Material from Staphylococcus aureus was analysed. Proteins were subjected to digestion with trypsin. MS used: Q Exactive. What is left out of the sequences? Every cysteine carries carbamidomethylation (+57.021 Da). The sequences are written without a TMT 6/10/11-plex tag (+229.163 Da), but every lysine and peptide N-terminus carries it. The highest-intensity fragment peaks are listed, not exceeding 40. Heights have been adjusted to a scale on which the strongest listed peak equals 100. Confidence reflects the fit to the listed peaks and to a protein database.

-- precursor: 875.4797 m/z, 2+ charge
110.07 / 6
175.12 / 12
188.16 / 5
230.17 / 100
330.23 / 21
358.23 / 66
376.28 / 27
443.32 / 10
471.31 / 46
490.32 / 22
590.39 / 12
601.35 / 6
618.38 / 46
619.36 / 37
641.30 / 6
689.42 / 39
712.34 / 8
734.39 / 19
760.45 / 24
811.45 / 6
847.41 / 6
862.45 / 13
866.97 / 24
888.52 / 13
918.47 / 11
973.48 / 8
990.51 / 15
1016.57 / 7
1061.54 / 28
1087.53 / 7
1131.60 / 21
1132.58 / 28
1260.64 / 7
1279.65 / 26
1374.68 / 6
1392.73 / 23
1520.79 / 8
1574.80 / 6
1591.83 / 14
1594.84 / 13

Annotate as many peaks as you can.
376.28 is y1 +K, 490.32 is y2 +N, 619.36 is y3 +E, 734.39 is y4 +D, 862.45 is y5 +Q, 990.51 is y6 +Q, 1061.54 is y7 +A, 1132.58 is y8 +A, 1279.65 is y9 +F, 1392.73 is y10 +L, 358.23 is b1 +Q, 471.31 is b2 +L, 618.38 is b3 +F, 689.42 is b4 +A, 760.45 is b5 +A, 888.52 is b6 +Q, 1016.57 is b7 +Q, 1131.60 is b8 +D, 1260.64 is b9 +E, 1374.68 is b10 +N, 973.48 is y6-NH3, 601.35 is b3-NH3, 330.23 is a1, 443.32 is a2, 590.39 is a3, 866.97 is prec-NH3^2+, 230.17 is tag ion

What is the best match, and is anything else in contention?
QLFAAQQDENK (confidence 0.99)

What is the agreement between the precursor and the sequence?
That is an error of -0.8 ppm, since the calculated m/z is 875.4804.